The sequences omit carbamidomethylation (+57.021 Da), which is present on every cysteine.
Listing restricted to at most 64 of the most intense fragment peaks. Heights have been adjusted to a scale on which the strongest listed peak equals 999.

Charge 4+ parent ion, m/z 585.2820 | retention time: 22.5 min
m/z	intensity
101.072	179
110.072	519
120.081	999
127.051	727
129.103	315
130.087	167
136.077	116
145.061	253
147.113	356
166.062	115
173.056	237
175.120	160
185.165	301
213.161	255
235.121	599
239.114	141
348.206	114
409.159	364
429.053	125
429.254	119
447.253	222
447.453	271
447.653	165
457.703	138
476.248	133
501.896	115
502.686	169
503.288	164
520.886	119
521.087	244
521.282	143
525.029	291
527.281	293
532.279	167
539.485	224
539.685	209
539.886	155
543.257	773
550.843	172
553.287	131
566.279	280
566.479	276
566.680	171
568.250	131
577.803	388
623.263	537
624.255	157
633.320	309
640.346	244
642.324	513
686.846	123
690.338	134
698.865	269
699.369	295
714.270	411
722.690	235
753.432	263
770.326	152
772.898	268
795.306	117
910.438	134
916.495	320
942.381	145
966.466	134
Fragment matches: 147.113 = y1 +K, 503.288 = y4 +EQV, 640.346 = y5 +H, 753.432 = y6 +L, 916.495 = y7 +Y, 527.281 = y8++ +H, 577.803 = y9++ +T, 642.324 = y10++ +E, 698.865 = y11++ +L, 966.466 = y15++, 690.338 = y16+++ +H, 722.690 = y17+++ +P, 173.056 = b2 +GD, 795.306 = b7, 942.381 = b8 +F, 129.103 = y1-H2O, 130.087 = y1-NH3, 633.320 = y10-H2O++, 145.061 = a2, 348.206 = int. PHL, 543.257 = int. YLHE, 623.263 = int. PHLCD, 101.072 = imm. Q, 110.072 = imm. H, 120.081 = imm. F, 136.077 = imm. Y, 699.369 = y11++ iso1
Best match: GDPHLCDFLETHYLHEQVK (confidence 0.99)
Modifications: only the fixed ones
Share of listed intensity explained: 51%
Backbone bonds with an ion: 13 of 18
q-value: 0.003
From protein: Ferritin, mitochondrial (Ftmt, Q9D5H4)
Location: 181-199
Protein's organism: Mus musculus
Order taken from the database: G1-D2, L5-D7, E16-V18

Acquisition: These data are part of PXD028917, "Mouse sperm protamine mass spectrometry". The sample comes from Mus musculus. The study looks for post-translational modifications on mouse protamine 1 to begin to understand the role of conserved non-arginine residues in sperm DNA compaction. Acid-extracted sperm protein was gel-separated, and the protamine band was digested with three different proteases, each analysed separately by LC-MS/MS. Experimental condition: material: sperm; extract: acid-extracted protein, gel band of protamine 1 and 2. Peptides were produced with trypsin as the protease. Mass spectrometer: Q Exactive.